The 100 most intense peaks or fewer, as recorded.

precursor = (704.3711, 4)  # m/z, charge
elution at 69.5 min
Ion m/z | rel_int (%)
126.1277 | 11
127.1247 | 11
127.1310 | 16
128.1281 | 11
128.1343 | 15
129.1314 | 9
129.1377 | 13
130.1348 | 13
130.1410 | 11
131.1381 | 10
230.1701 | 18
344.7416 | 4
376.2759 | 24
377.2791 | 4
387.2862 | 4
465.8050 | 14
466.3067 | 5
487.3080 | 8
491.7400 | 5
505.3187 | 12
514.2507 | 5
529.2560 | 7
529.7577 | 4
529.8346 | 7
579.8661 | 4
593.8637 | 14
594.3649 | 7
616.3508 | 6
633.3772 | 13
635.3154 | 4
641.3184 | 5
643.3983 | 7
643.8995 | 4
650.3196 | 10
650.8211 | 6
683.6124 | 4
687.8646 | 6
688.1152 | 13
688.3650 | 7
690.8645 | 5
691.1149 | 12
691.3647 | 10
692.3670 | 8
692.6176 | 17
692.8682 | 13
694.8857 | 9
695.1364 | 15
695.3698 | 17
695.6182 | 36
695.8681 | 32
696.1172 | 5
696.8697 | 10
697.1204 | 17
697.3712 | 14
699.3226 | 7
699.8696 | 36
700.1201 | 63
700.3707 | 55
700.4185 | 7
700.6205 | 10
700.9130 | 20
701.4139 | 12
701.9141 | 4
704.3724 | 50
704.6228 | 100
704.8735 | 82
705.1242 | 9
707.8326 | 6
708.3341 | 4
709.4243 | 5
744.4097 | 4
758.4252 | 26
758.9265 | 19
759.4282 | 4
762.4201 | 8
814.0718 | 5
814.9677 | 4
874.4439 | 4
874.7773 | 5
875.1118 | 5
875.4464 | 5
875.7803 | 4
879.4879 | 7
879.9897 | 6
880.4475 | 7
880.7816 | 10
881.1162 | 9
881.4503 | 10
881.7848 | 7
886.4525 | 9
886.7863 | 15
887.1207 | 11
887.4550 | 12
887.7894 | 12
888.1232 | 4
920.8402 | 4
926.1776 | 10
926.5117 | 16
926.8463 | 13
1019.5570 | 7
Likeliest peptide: none found
Measured neutral mass: 2813.455 Da

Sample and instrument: The material is from Mus musculus. Conditions of this sample: strain: C57BL/6J; material: quadriceps muscle; extract: TiO2 phosphopeptide enrichment (acetyl-lysine flow-through); sex: male; mixed groups: young, aged, aged + Corylin, pooled reference. Enzyme used for proteolysis: trypsin. These spectra were measured on Orbitrap Fusion Lumos.